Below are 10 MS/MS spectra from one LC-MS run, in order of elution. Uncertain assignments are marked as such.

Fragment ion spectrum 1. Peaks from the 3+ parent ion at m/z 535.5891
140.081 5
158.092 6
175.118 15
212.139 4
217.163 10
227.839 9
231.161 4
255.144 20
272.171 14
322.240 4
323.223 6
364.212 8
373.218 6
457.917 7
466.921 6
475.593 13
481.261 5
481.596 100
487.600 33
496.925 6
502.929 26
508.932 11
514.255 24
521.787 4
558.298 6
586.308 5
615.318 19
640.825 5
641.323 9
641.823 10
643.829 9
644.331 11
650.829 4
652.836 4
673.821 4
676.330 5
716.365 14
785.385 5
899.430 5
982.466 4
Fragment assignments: y1 at 175.118, y2 at 272.171, y3 at 373.218, y5 at 558.298, y6 at 615.318, y7 at 716.365, b1^2 at 231.161, y1-17 at 158.092, y2-17 at 255.144, y8-98 at 785.385, y9-98 at 899.430, precursor-98^3 at 502.929, precursor-64^3 at 514.255
Possible identities:
#1 (+304.21)-RM(+15.99)NS(+79.97)TGGQTPR | 0.95
PTMs: a TMTpro tag on the N-terminus, oxidation on M2 and phosphorylation on S4
Measured neutral mass: 1603.745 Da

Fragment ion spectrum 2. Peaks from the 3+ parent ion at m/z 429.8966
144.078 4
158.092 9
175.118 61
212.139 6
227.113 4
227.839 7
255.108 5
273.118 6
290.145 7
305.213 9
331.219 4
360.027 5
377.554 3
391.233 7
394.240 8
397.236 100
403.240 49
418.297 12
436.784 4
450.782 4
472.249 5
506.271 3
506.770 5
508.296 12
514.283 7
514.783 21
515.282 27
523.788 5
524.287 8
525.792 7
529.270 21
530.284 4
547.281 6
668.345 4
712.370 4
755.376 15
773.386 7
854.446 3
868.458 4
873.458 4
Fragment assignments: y1 at 175.118, y2 at 290.145, b1 at 418.297, b3^2 at 331.219, y1-17 at 158.092, y2-17 at 273.118, y4-98 at 472.249, y5-98 at 529.270, b5-98^2 at 394.240, b6-98^2 at 450.782, b7-98^2 at 508.296, precursor-98^3 at 397.236, tag ion at 305.213
Possible identities:
#1 (+304.21)-LSRGS(+79.97)IDR | 0.75
#2 (+304.21)-LS(+79.97)RGSIDR | 0.25
Measured neutral mass: 1286.668 Da

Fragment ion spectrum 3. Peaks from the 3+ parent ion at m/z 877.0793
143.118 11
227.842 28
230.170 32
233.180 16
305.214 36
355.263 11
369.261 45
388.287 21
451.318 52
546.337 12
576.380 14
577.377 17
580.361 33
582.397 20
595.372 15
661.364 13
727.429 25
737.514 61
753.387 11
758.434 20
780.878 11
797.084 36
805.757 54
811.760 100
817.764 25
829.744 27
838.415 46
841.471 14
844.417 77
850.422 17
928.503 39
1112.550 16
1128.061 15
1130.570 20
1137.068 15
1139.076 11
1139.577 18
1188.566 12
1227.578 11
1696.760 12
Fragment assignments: y1 at 451.318, y2 at 580.361, y3 at 727.429, y4 at 841.471, y5 at 928.503, b1 at 737.514, b1^2 at 369.261, y7-98 at 1112.550, y8-98 at 1227.578, b5-98^2 at 546.337, b7-98^2 at 661.364, precursor-98^3 at 844.417, tag ion at 305.214
Possible identities:
#1 (+304.21)-K(+304.21)PSTS(+79.97)DDS(+79.97)DSNFEK(+304.21) | 0.50
#2 (+304.21)-K(+304.21)PS(+79.97)TSDDS(+79.97)DSNFEK(+304.21) | 0.30
#3 (+304.21)-K(+304.21)PST(+79.97)SDDS(+79.97)DSNFEK(+304.21) | 0.15
Measured neutral mass: 2628.216 Da

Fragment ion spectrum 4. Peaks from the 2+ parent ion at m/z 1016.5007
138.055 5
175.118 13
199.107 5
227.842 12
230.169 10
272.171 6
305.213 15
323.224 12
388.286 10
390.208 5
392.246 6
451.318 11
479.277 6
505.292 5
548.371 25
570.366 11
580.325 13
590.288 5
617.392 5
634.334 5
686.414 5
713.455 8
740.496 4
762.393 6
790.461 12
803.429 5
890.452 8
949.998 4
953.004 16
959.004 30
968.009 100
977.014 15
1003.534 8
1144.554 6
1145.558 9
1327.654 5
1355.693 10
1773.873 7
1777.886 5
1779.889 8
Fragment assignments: y1 at 175.118, y3 at 390.208, y5 at 590.288, b1 at 392.246, b2 at 479.277, b3 at 580.325, b5 at 790.461, y11-98 at 1144.554, tag ion at 305.213, y11-98 M+1 at 1145.558
Possible identities:
#1 (+304.21)-SSTPLPTIS(+79.97)SSAENTR | 0.30
#2 (+304.21)-SSTPLPTISSS(+79.97)AENTR | 0.25
#3 (+304.21)-SSTPLPTISS(+79.97)SAENTR | 0.25
#4 (+304.21)-SSTPLPT(+79.97)ISSSAENTR | 0.20
Measured neutral mass: 2030.987 Da

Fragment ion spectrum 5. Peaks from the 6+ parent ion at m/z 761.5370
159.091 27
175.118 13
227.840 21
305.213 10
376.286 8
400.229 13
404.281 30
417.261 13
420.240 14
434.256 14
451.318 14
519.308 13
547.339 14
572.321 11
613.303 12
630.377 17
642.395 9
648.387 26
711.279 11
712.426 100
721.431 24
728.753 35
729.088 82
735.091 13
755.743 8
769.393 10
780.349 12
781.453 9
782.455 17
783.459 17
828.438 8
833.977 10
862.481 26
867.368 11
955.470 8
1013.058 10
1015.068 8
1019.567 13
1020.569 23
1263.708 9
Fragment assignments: y1 at 175.118, y3 at 400.229, y6 at 711.279, y8 at 867.368, b1 at 434.256, b2 at 547.339, b3 at 648.387, b5 at 862.481, y6-98 at 613.303, y8-98 at 769.393, y9-98 at 955.470, b3-18 at 630.377, imm. W at 159.091, tag ion at 305.213
Possible identities:
#1 (+304.21)-ELTVDPTAAGDVRPIM(+15.99)HHPPNQIDDLETQWGVGSS(+79.97)PQR | 0.50
#2 (+304.21)-ELTVDPTAAGDVRPIM(+15.99)HHPPNQIDDLETQWGVGS(+79.97)SPQR | 0.10
Measured neutral mass: 4563.178 Da

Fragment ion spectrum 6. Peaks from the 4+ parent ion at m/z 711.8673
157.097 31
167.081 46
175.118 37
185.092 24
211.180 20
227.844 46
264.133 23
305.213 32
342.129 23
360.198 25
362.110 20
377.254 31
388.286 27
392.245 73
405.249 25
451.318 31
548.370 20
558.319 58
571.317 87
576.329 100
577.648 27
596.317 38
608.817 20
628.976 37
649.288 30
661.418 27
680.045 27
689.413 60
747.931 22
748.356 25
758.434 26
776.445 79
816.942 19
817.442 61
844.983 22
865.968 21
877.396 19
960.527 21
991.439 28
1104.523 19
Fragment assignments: y1 at 175.118, y5 at 571.317, y13^3 at 628.976, b1 at 392.245, b3 at 576.329, b4 at 689.413, b5 at 776.445, b7 at 960.527, b3-18 at 558.319, b5-18 at 758.434, a4 at 661.418, internal PS-28 at 157.097, internal PS-18 at 167.081, internal PS at 185.092, internal PPS(+79.97) at 362.110, tag ion at 305.213
Possible identities:
#1 (+304.21)-SPSLSPSPPS(+79.97)PLEK(+304.21)T(+79.97)PLGER | 0.75
#2 (+304.21)-SPSLSPS(+79.97)PPSPLEK(+304.21)T(+79.97)PLGER | 0.05
#3 (+304.21)-SPSLSPS(+79.97)PPS(+79.97)PLEK(+304.21)TPLGER | 0.05
Measured neutral mass: 2843.440 Da

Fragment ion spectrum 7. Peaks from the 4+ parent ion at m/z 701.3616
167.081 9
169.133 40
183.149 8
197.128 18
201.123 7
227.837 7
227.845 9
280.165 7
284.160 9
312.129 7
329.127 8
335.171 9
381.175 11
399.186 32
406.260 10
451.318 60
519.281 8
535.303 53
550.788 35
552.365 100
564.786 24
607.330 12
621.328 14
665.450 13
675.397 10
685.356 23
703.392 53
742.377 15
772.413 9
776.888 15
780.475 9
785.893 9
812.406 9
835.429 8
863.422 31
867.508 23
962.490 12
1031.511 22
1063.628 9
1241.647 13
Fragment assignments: y1 at 451.318, y2 at 552.365, y3 at 665.450, y4 at 780.475, y5 at 867.508, y7 at 1063.628, b1 at 406.260, b2 at 535.303, b4 at 703.392, b5 at 863.422, b6 at 962.490, b7-98 at 1031.511, b9-98 at 1241.647, a4 at 675.397, a5 at 835.429, internal PV-28 at 169.133, internal PV at 197.128, internal PVS at 284.160, internal PAC(+57.02) at 329.127, internal PVSD at 399.186
Possible identities:
#1 (+304.21)-TEPAC(+57.02)VS(+79.97)PIQNSAPVSDLTK(+304.21) | 0.99
PTMs: a TMTpro tag on the N-terminus, carbamidomethylation on C5, phosphorylation on S7 and a TMTpro tag on K20
Measured neutral mass: 2801.417 Da

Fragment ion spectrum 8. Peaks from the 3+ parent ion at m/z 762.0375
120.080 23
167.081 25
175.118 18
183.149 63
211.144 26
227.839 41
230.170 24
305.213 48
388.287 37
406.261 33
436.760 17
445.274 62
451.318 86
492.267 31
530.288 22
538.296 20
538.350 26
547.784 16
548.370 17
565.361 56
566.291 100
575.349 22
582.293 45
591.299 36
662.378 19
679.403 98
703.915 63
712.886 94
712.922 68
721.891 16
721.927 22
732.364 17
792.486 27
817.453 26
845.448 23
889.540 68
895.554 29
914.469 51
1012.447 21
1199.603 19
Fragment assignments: y1 at 451.318, y2 at 565.361, y3 at 679.403, y4 at 792.486, y5 at 889.540, y5^2 at 445.274, b1 at 406.261, b2 at 566.291, y3-17 at 662.378, y5-17^2 at 436.760, b4-98 at 732.364, b5-98 at 845.448, b6-98 at 1012.447, a2 at 538.296, internal PL-28 at 183.149, internal PL at 211.144, tag ion at 305.213
Possible identities:
#1 (+304.21)-TC(+57.02)PS(+79.97)LS(+79.97)PTSPLNNK(+304.21) | 0.90
#2 (+304.21)-TC(+57.02)PS(+79.97)LSPTS(+79.97)PLNNK(+304.21) | 0.05
PTMs: a TMTpro tag on the N-terminus, carbamidomethylation on C2, phosphorylation on S4, phosphorylation on S6 and a TMTpro tag on K14
Measured neutral mass: 2283.091 Da

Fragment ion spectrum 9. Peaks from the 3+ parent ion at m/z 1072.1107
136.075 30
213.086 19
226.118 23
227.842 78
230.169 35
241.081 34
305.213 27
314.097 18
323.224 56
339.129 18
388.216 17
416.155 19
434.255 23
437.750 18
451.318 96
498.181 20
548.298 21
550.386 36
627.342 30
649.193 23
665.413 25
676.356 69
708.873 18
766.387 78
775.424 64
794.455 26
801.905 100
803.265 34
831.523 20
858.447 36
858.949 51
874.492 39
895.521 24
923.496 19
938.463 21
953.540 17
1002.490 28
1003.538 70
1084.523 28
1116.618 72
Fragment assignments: b1 at 434.255, b2 at 548.298, b3 at 676.356, b4 at 775.424, b5 at 874.492, b6 at 1003.538, b7 at 1116.618, b8^2 at 627.342, b9^2 at 708.873, b10^2 at 766.387, b11^2 at 801.905, b12^2 at 858.447, b13^2 at 938.463, b14^2 at 1002.490, y6-98 at 649.193, y8-98 at 803.265, internal HYD at 416.155, imm. Y at 136.075, tag ion at 305.213, b12^2 M+1 at 858.949
Possible identities:
#1 (+304.21)-ENQVVELHYDAIC(+57.02)QYM(+15.99)GPS(+79.97)DTDDD | 0.45
#2 (+304.21)-ENQVVELHYDAIC(+57.02)QYM(+15.99)GPSDT(+79.97)DDD | 0.30
#3 (+304.21)-ENQVVELHYDAIC(+57.02)QY(+79.97)M(+15.99)GPSDTDDD | 0.25
Measured neutral mass: 3213.310 Da

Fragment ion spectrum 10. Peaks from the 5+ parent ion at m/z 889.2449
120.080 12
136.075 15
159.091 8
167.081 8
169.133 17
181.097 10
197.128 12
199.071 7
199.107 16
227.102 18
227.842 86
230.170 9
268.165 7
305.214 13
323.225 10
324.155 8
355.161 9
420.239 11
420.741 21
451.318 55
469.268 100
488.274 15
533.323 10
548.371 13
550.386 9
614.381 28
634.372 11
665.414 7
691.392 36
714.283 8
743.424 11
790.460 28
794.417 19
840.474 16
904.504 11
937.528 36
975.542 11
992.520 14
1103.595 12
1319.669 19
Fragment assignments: y1 at 451.318, y2 at 614.381, y3 at 743.424, y4 at 840.474, y4^2 at 420.741, y5 at 937.528, y5^2 at 469.268, b1 at 420.239, b2 at 533.323, b3 at 634.372, b4 at 691.392, b5 at 790.460, b6 at 904.504, b7 at 975.542, b8 at 1103.595, b10 at 1319.669, internal PV-28 at 169.133, internal PT-18 at 181.097, internal PV at 197.128, internal PT at 199.107, internal EP at 227.102, internal PVA at 268.165, internal PEP at 324.155, imm. Y at 136.075, imm. W at 159.091, tag ion at 305.214
Possible identities:
#1 (+304.21)-DLTGVNAQSEPVASGWELASVNPEPVSS(+79.97)PTTPPEYK(+304.21) | 0.45
#2 (+304.21)-DLTGVNAQSEPVASGWELASVNPEPVS(+79.97)SPTTPPEYK(+304.21) | 0.10
#3 (+304.21)-DLTGVNAQSEPVASGWELASVNPEPVSSPTT(+79.97)PPEYK(+304.21) | 0.10
#4 (+304.21)-DLTGVNAQSEPVAS(+79.97)GWELASVNPEPVSSPTTPPEYK(+304.21) | 0.10
Measured neutral mass: 4441.188 Da

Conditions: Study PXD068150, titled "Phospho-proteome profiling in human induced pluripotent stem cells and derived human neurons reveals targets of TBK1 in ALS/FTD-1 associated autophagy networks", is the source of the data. Species sampled: Homo sapiens. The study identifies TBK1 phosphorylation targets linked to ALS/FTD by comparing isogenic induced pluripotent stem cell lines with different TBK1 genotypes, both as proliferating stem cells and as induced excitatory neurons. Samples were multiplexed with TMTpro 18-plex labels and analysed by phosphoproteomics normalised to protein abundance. Sample details: method: TMTpro 18-plex, Orbitrap HCD MS2. Proteolytic enzyme: trypsin. The method of fragmentation was HCD.